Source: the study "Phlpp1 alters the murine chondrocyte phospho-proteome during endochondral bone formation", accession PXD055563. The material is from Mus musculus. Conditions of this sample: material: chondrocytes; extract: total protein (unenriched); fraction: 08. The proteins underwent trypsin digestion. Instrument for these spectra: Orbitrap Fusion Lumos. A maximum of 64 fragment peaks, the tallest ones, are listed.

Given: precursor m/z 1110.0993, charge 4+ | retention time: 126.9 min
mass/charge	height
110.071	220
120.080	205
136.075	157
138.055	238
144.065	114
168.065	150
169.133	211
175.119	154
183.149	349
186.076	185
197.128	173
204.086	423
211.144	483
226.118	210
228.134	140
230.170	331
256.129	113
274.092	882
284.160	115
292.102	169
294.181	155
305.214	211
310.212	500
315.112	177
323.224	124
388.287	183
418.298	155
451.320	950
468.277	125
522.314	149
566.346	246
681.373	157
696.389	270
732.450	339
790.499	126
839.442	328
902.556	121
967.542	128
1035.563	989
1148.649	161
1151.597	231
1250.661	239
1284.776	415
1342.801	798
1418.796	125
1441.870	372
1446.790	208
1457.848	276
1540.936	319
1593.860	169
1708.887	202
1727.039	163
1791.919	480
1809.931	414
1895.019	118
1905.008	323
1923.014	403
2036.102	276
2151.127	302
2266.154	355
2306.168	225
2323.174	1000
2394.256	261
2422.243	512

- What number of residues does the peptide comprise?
  34 residues.

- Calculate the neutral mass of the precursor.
  From (m/z − 1.00728) × 4 we get 4436.368 Da.

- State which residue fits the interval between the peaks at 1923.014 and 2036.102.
  The gap equals 113.088 and corresponds to leucine or isoleucine (L/I), which has a residue mass of 113.084.

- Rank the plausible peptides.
  EK[TMTpro]EYLQTLHFDTLLDDGVINMSIPIVLPVSADDK[TMTpro]
Conf.: 99%

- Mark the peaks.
  H immonium at 110.07; F immonium at 120.08; Y immonium at 136.08; internal PV-CO at 169.13; internal IP-CO at 183.15; internal PV at 197.13; internal IP at 211.14; internal IN at 228.13; internal PVS at 284.16; tag ion at 305.21; internal PIV at 310.21; y(1) at 451.32; y(2) at 566.35; y(3) at 681.37; y(5) at 839.44; b(5) at 967.54; y(7) at 1035.56; y(8) at 1148.65; y(10)-H2O at 1342.80; a(9) at 1418.80; b(9) at 1446.79; y(11) at 1457.85; b(10) at 1593.86; b(11) at 1708.89; b(12)-H2O at 1791.92; b(12) at 1809.93; a(13) at 1895.02; b(13)-H2O at 1905.01; b(13) at 1923.01; b(14) at 2036.10; b(15) at 2151.13; b(16) at 2266.15; b(17)-NH3 at 2306.17; b(17) at 2323.17; a(18) at 2394.26; b(18) at 2422.24

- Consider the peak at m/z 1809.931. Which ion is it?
  The ion at m/z 1809.931 is b(12), corresponding to the first 12 residues (EKEYLQTLHFDT), charge 1+.

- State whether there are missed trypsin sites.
  Cleavage did not occur after K2; the total is 1.

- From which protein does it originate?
  3'-phosphoadenosine 5'-phosphosulfate synthase 2 (Papss2, A0A494BB18), residues 275 to 308.